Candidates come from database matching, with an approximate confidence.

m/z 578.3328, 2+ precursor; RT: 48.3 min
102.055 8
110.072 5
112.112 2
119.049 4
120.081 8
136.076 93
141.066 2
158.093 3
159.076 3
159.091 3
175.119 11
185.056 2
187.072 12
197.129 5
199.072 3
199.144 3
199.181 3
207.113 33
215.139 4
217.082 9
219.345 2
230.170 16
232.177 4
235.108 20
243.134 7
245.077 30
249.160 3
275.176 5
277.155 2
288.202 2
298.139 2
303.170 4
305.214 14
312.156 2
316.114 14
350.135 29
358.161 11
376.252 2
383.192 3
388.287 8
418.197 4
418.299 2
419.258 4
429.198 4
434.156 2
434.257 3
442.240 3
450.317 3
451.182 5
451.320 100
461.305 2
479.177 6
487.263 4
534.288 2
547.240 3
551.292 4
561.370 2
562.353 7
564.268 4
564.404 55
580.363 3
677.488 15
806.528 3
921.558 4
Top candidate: YADELIK[+304.2071]
Confidence in the match: fairly confident, 90%
PTMs: a TMTpro tag on K7; Chemical formula: C47[13C]7H87N9[15N]2O16; Calculated mass: 1154.6508 Da; Matched intensity: 75%; Cleavages seen: 5 of 6; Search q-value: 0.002; Observed mass: 1154.651 Da
Fragment annotation:
451.320,y1
564.404,y2
677.488,y3
806.528,y4
921.558,y5
235.108,b2
350.135,b3
479.177,b4
207.113,a2
451.182,a4
159.076,AD-CO internal
187.072,AD internal
215.139,EL-CO internal
217.082,DE-CO internal
243.134,EL internal
245.077,DE internal
316.114,ADE internal
358.161,DEL internal
429.198,ADEL internal
102.055,E immonium
136.076,Y immonium
305.214,whole tag

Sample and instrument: The sample is from Arabidopsis thaliana. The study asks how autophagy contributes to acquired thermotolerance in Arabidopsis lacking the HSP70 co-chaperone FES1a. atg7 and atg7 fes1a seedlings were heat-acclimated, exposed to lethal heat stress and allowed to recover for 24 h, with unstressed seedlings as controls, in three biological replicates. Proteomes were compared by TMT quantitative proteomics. Experimental condition: material: seedlings; medium: MS solid medium. The proteins underwent trypsin digestion. For these measurements the instrument was Q Exactive HF and fragmentation was done by HCD.